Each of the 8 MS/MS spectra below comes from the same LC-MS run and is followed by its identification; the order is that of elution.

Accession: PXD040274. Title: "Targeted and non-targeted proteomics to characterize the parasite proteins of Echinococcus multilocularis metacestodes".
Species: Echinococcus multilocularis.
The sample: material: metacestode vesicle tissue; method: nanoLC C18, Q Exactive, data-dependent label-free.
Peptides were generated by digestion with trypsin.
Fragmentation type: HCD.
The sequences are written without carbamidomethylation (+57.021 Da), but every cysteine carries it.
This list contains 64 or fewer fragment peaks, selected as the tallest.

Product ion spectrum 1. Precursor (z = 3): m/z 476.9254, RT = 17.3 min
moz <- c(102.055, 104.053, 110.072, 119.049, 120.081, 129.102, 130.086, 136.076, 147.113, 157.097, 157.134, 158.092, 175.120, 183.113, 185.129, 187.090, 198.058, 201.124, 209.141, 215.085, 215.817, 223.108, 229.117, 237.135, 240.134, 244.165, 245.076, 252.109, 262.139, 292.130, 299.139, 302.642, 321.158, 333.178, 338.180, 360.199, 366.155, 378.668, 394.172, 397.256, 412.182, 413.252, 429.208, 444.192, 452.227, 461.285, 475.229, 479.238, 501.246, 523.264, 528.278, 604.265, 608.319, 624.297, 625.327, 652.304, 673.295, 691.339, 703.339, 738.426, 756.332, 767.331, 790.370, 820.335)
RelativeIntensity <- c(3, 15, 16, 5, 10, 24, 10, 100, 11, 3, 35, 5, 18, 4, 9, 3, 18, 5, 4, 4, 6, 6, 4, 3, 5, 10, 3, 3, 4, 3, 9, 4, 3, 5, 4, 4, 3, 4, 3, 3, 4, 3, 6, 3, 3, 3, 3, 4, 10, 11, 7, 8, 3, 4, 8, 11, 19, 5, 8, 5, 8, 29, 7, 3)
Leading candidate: KGNEVYLNNHLK
Confidence: high, 90%
Modifications: none
Chemical formula: C63H101N19O19
Error: +1.6 ppm
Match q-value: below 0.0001
Protein: Transmembrane 9 superfamily member (EmuJ_000488300, A0A068Y5R1)
Residues whose order the peaks leave open: K1-E4, L7-N9, H10-L11
Interpreted peaks: 136.076 is imm(Y), 129.102 is y1-H2O, 110.072 is imm(H), 147.113 is y1, 130.086 is y1-NH3, 528.278 is b5, 429.208 is b4, 738.426 is y6, 691.339 is b6, 412.182 is b4-NH3, 479.238 is internal LNNH, 102.055 is imm(E), 608.319 is y5-NH3, 397.256 is y3

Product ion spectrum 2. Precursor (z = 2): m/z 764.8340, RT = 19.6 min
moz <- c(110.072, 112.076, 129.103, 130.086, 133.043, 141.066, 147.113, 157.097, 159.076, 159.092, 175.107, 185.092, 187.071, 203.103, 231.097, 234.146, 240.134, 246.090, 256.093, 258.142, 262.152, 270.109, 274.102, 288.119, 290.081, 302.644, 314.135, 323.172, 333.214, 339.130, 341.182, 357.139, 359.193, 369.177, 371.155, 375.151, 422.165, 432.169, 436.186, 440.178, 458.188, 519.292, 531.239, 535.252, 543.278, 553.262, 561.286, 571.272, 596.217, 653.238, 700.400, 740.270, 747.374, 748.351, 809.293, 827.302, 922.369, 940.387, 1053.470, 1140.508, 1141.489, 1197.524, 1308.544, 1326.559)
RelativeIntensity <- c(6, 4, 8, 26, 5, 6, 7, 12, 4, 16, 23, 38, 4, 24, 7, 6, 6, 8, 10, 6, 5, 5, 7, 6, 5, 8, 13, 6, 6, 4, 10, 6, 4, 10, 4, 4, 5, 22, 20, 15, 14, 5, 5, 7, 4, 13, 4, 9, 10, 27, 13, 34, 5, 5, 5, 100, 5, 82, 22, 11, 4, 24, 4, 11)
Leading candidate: TTEGSIISSGCCEK
Confidence: very high, 99%
Modifications: only the fixed ones
Chemical formula: C59H101N17O26S2
Error: -0.7 ppm
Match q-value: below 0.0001
Protein: Proteasome subunit beta (EmuJ_000062300, A0A087VXI5)
Residues whose order the peaks leave open: C12-E13
Interpreted peaks: 827.302 is y7, 940.387 is y8, 185.092 is b2-H2O, 740.270 is y6, 653.238 is y5, 130.086 is y1-NH3, 1197.524 is y11, 203.103 is b2, 175.107 is a2, 1053.470 is y9, 436.186 is y3, 458.188 is b5-H2O, 314.135 is b3-H2O, 1326.559 is y12, 1140.508 is y10, 256.093 is internal EGS-H2O, 596.217 is y4, 571.272 is b6-H2O, 129.103 is y1-H2O, 231.097 is internal TE, 147.113 is y1, 274.102 is internal EGS, 288.119 is internal TEG, 258.142 is y2-H2O, 809.293 is y7-H2O, 922.369 is y8-H2O, 133.043 is imm(C(cam)), 270.109 is internal TEG-H2O, 290.081 is internal CE, 1308.544 is y12-H2O, 371.155 is b4-H2O, 375.151 is internal TEGS, 159.076 is internal EG-CO, 187.071 is internal EG

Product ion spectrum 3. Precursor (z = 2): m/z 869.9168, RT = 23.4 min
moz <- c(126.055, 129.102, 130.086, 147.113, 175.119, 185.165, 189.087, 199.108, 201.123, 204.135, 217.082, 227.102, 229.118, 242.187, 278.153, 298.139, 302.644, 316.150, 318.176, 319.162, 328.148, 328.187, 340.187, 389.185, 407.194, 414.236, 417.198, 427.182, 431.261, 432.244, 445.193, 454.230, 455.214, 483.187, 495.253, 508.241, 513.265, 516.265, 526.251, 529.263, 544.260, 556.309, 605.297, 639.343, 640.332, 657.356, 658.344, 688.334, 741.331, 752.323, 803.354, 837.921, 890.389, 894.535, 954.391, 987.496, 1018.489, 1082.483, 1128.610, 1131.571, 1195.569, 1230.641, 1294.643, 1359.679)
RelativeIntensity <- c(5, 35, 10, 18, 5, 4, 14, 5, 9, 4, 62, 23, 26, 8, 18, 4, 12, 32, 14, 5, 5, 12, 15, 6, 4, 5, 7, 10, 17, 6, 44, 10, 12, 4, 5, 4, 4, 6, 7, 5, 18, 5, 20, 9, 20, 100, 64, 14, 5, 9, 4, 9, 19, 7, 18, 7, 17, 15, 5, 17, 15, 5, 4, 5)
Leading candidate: SEVEVLKSDM(+15.99)PTEMK
Confidence: very high, 99%
Modifications: oxidation on M10
Chemical formula: C72H123N17O28S2
Error: +1.5 ppm
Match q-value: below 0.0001
Protein: Tegumental protein (EmuJ_000372400, A0A068XW45)
Residues whose order the peaks leave open: S1-E2, S8-D9
Interpreted peaks: 217.082 is b2, 445.193 is b4, 129.102 is y1-H2O, 316.150 is b3, 229.118 is internal EV, 605.297 is y5, 890.389 is y8-CH4SO, 544.260 is b5, 278.153 is y2, 147.113 is y1, 954.391 is y8, 1018.489 is y9-CH4SO, 1131.571 is y10-CH4SO, 1082.483 is y9, 1195.569 is y10, 688.334 is y6-CH4SO, 189.087 is a2, 328.187 is internal VEV, 427.182 is b4-H2O, 130.086 is y1-NH3, 639.343 is b6-H2O, 201.123 is internal EV-CO, 837.921 is prec-CH4SO++, 752.323 is y6, 242.187 is internal LK, 987.496 is b9, 417.198 is a4, 526.251 is b5-H2O, 516.265 is a5, 389.185 is y3-H2O, 199.108 is internal PT, 1359.679 is y12-CH4SO, 1230.641 is y11-CH4SO, 328.148 is internal PTE, 407.194 is y3, 508.241 is y4, 298.139 is b3-H2O, 1294.643 is y11

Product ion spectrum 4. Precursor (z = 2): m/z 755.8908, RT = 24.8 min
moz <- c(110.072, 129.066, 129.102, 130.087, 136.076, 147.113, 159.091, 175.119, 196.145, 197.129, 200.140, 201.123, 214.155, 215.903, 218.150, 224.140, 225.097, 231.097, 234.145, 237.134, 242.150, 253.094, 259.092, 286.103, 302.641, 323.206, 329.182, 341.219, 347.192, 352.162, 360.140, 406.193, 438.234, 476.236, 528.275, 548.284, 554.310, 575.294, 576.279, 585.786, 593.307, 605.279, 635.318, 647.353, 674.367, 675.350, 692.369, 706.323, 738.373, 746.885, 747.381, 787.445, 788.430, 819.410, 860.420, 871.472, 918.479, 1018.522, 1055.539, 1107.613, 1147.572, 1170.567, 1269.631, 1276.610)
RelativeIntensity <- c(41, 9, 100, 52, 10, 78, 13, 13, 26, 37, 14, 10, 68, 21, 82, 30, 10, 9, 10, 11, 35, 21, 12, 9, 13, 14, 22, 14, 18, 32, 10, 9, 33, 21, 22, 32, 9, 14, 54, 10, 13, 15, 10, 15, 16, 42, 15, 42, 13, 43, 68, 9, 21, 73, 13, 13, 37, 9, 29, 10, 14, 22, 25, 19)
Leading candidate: QLVDHVLTEEEAK
Confidence: very high, 99%
Modifications: none
Chemical formula: C65H107N17O24
Error: -0.3 ppm
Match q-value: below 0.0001
Protein: Ubiquinol cytochrome c reductase cytochrome c1 (EmuJ_000190600, A0A087W082)
Residues whose order the peaks leave open: Q1-L2
Interpreted peaks: 129.102 is y1-H2O, 218.150 is y2, 147.113 is y1, 819.410 is y7, 214.155 is a2, 747.381 is prec-NH3++, 576.279 is b5-NH3, 130.087 is y1-NH3, 746.885 is prec-H2O++, 706.323 is y6, 675.350 is b6-NH3, 110.072 is imm(H), 918.479 is y8, 242.150 is b2, 438.234 is b4-H2O, 352.162 is internal VDH, 224.140 is b2-H2O, 1055.539 is y9, 1269.631 is y11, 329.182 is y3-H2O, 1170.567 is y10, 528.275 is y9++, 788.430 is b7-NH3, 253.094 is internal DH, 476.236 is y4, 1276.610 is b11-NH3, 347.192 is y3, 674.367 is b6-H2O, 605.279 is y5, 692.369 is b6, 1147.572 is b10-NH3, 200.140 is y2-H2O, 575.294 is b5-H2O, 341.219 is b3, 323.206 is b3-H2O, 593.307 is b5, 259.092 is internal EE, 237.134 is internal HV, 201.123 is y2-NH3, 635.318 is y11++, 360.140 is internal TEE, 225.097 is internal DH-CO, 585.786 is y10++, 1018.522 is b9-NH3, 787.445 is b7-H2O, 231.097 is internal TE

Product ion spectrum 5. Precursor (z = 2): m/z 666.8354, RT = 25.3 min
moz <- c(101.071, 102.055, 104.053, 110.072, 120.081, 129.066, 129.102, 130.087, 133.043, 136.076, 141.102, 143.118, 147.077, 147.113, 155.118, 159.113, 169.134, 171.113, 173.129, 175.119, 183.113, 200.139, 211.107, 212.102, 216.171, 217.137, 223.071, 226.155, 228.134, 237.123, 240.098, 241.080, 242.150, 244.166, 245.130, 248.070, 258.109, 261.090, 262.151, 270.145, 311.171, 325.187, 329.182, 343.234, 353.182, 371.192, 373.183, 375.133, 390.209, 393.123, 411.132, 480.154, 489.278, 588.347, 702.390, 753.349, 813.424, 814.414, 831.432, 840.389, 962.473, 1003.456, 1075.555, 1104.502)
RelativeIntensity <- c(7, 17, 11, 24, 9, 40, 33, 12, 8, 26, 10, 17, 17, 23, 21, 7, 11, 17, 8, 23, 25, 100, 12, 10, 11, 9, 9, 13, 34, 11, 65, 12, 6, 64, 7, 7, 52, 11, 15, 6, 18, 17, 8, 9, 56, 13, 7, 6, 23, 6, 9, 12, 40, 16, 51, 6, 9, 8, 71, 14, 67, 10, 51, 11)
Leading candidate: EQLMENVVQSR
Confidence: very high, 99%
Modifications: none
Chemical formula: C54H93N17O20S
Error: +4.4 ppm
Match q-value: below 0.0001
Protein: Expressed protein (EmuJ_000990300, A0A068YFT6)
Residues whose order the peaks leave open: E1-Q2
Interpreted peaks: 200.139 is internal VQ-CO, 831.432 is y7, 962.473 is y8, 240.098 is b2-H2O, 353.182 is b3-H2O, 258.109 is b2, 1075.555 is y9, 702.390 is y6, 489.278 is y4, 228.134 is internal VQ, 175.119 is y1, 390.209 is y3, 102.055 is a1, 588.347 is y5, 262.151 is y2, 371.192 is b3, 241.080 is b2-NH3, 104.053 is imm(M), 261.090 is internal ME, 217.137 is internal LM-CO, 813.424 is y7-H2O, 245.130 is internal LM, 373.183 is y3-NH3, 101.071 is imm(Q), 242.150 is internal QL, 375.133 is internal MEN

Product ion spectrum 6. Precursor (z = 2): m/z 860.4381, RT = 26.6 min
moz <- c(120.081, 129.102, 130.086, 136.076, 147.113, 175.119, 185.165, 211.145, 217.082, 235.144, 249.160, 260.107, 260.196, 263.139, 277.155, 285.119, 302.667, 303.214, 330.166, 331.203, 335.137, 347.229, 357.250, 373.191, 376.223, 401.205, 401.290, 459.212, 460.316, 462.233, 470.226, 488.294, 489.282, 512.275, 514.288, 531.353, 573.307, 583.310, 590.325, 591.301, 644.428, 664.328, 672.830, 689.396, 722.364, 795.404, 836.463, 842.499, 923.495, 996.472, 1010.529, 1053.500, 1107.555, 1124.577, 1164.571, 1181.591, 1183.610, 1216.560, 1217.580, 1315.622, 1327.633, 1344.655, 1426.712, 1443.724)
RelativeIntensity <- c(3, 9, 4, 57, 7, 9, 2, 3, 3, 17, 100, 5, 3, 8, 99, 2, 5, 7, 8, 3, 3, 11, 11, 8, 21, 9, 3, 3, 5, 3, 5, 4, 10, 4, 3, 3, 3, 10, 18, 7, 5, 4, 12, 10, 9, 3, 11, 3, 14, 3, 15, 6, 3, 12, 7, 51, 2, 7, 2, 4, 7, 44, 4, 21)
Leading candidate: YIVYGNSSFVTGERK
Confidence: very high, 99%
Modifications: none
Chemical formula: C78H118N20O24
Error: -0.7 ppm
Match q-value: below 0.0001
Protein: Synaptic vesicle membrane protein VAT 1 (EmuJ_000935200, A0A068YH49)
Residues whose order the peaks leave open: Y1-I2, G12-E13
Interpreted peaks: 249.160 is a2, 277.155 is b2, 136.076 is imm(Y), 1181.591 is y11, 1344.655 is y12, 1443.724 is y13, 376.223 is b3, 590.325 is y5, 235.144 is internal VY-CO, 1010.529 is y9, 923.495 is y8, 672.830 is y12++, 1124.577 is y10, 836.463 is y7, 489.282 is y4, 689.396 is y6, 129.102 is y1-H2O, 722.364 is y13++, 263.139 is internal VY, 1164.571 is y11-NH3, 147.113 is y1, 591.301 is y11++, 1327.633 is y12-NH3, 303.214 is y2, 130.086 is y1-NH3, 120.081 is imm(F), 335.137 is internal YGN

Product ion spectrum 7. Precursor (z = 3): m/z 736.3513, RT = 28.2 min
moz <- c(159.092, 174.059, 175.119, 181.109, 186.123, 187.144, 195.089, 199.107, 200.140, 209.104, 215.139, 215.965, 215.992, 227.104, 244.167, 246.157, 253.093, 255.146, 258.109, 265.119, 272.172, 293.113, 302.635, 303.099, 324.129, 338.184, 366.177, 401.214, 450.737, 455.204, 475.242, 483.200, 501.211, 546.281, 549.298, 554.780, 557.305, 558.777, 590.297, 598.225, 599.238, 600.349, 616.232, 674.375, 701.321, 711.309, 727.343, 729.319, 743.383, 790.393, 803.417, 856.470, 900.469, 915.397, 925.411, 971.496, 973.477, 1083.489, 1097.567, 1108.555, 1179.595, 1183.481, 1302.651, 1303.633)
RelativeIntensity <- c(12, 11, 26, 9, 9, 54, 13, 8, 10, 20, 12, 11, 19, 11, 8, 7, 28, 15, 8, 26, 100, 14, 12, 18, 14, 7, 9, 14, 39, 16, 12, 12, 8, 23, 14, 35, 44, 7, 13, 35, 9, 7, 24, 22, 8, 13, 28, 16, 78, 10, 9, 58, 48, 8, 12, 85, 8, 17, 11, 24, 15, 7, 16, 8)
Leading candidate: TLAGHFYWDTDPEKAHYR
Confidence: very high, 99%
Modifications: none
Chemical formula: C102H139N27O29
Error: +4.0 ppm
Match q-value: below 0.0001
Protein: Ester hydrolase C11orf54 (EmuJ_000699900, A0A068Y3Y1)
Residues whose order the peaks leave open: T1-L2, A3-Y7, W8-D9, T10-D11
Interpreted peaks: 187.144 is a2, 900.469 is y7, 450.737 is y7++, 175.119 is y1, 546.281 is y4, 674.375 is y5, 215.139 is b2, 159.092 is imm(W), 475.242 is y3, 790.393 is b7, 803.417 is y6, 558.777 is y9++, 338.184 is y2

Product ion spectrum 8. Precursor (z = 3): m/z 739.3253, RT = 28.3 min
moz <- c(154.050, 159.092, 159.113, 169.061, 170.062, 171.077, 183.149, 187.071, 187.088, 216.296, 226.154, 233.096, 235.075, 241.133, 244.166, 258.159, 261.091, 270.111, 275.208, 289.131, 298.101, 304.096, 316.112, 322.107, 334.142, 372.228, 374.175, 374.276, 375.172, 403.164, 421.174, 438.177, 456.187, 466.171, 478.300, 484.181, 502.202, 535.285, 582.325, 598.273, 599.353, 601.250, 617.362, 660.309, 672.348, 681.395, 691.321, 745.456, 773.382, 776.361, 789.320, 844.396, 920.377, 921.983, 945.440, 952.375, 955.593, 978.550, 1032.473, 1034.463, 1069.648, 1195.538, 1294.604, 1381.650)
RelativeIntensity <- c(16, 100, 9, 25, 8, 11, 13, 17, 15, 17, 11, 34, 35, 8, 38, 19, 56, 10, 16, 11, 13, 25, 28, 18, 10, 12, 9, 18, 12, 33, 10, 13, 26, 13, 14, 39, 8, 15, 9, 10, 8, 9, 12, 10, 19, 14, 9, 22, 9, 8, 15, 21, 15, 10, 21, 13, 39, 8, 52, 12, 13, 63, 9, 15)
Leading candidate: EGEWVSM(+15.99)SVYSTGDHYGAPK
Confidence: very high, 99%
Modifications: oxidation on M7
Chemical formula: C97H138N24O34S
Error: +0.6 ppm
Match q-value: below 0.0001
Protein: Malate dehydrogenase, cytoplasmic (EmuJ_000417100, A0A068Y451)
Residues whose order the peaks leave open: E1-G2, V5-M7, G13-D14, G17-A18, P19-K20
Interpreted peaks: 159.092 is imm(W), 1195.538 is y11, 1032.473 is y10, 484.181 is b4-H2O, 244.166 is y2, 235.075 is internal SM(+15.99), 316.112 is b3, 169.061 is b2-H2O, 304.096 is internal SM(+15.99)S-H2O, 945.440 is y9, 844.396 is y8, 672.348 is y6, 322.107 is internal SM(+15.99)S, 187.071 is b2, 1381.650 is y13, 535.285 is y5, 298.101 is b3-H2O, 372.228 is y4, 226.154 is y2-H2O, 334.142 is internal VSM(+15.99), 421.174 is internal VSM(+15.99)S, 598.273 is y11++, 1294.604 is y12, 691.321 is y13++, 502.202 is b4